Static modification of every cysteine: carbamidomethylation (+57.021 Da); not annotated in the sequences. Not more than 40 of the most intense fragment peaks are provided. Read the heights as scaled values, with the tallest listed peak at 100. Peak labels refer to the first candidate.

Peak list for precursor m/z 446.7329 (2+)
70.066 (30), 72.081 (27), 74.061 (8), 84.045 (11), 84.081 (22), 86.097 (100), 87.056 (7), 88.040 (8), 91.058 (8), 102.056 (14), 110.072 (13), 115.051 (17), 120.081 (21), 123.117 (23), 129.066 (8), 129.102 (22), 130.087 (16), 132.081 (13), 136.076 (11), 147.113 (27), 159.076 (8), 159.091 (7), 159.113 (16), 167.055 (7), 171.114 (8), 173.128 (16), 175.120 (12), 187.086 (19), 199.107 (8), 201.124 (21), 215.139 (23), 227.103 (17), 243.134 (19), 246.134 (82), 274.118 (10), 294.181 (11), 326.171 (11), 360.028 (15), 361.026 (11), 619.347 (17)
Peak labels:
147.113,y1
294.181,y2
619.347,y5
274.118,b2
129.102,y1-H2O
130.087,y1-NH3
326.171,int. PEV
70.066,imm(P)
72.081,imm(V)
84.045,imm(E-H2O)
84.081,imm(K-NH3)
102.056,imm(E)
120.081,imm(F)
159.091,imm(W)
Assignment: SWPEVFK (fairly confident)
PTMs: none; Molecular formula: C44H61N9O11; Monoisotopic mass: 891.4491 Da; Precursor mass error: +2.5 ppm; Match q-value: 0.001; Precursor neutral mass: 891.451 Da; Residues the ladder does not order: S1-W2, P3-V5

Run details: Organisms in this study: Caenorhabditis elegans and Homo sapiens. Digestion was done with trypsin. The measurements used Q Exactive HF as the mass spectrometer and HCD for fragmentation.